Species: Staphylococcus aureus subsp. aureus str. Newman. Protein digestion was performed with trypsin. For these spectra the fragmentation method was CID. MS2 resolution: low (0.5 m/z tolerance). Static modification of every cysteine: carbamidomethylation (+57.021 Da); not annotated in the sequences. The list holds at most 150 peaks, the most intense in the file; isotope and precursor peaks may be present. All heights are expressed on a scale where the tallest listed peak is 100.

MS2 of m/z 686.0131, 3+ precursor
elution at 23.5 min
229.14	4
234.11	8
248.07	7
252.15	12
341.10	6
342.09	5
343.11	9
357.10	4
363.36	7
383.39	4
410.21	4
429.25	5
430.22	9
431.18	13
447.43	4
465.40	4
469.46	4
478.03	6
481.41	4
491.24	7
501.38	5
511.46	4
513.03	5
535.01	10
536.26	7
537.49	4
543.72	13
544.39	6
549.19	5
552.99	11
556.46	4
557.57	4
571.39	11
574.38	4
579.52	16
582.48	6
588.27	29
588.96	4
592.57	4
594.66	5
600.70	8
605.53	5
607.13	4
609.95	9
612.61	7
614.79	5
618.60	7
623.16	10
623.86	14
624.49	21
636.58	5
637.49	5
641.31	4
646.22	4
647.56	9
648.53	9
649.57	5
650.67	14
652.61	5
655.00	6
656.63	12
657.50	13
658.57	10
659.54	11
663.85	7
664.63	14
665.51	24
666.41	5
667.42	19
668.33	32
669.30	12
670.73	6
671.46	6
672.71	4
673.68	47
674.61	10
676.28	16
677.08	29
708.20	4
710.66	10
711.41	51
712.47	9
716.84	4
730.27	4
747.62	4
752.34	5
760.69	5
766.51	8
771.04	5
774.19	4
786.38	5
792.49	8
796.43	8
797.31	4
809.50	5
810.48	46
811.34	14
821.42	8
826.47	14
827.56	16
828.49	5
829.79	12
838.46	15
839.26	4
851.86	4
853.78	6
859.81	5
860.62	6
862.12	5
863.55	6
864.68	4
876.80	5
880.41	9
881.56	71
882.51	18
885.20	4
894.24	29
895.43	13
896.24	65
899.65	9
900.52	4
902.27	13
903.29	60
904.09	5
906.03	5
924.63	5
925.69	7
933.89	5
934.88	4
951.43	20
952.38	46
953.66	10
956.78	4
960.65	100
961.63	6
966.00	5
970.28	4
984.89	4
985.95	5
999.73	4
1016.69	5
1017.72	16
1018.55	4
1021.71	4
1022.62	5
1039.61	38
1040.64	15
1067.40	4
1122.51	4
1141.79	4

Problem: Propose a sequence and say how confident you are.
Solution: K(+8.01)EAQAETDK(+8.01)SAAVSNEEPK(+8.01)
Estimated confidence: 0.99

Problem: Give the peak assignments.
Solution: {"252.15": "y2", "465.40": "b4", "552.99": "b10^2", "579.52": "b11-H2O^2 or y11-H2O^2", "588.27": "y11^2 or b11^2", "623.86": "b12^2", "624.49": "y5", "664.63": "b13-H2O^2", "665.51": "b6", "666.41": "b6 M+1", "673.68": "b13^2", "711.41": "y6", "712.47": "y6 M+1", "766.51": "b7", "792.49": "y7-H2O", "796.43": "y15^2", "810.48": "y7", "811.34": "y7 M+1", "838.46": "b16^2", "881.56": "y8 or b8", "894.24": "b17-H2O^2", "896.24": "y17^2", "903.29": "b17^2", "960.65": "y18^2", "1017.72": "b9", "1018.55": "b9 M+1", "1039.61": "y10", "1040.64": "y10 M+1"}

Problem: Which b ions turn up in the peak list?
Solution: b4, b6, b7, b9, b10, b12, b13, b16 and b17.

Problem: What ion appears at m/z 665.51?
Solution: That peak, m/z 665.51, is b6: the first 6 residues (KEAQAE), charge 1+.

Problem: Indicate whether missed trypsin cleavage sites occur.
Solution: It has none.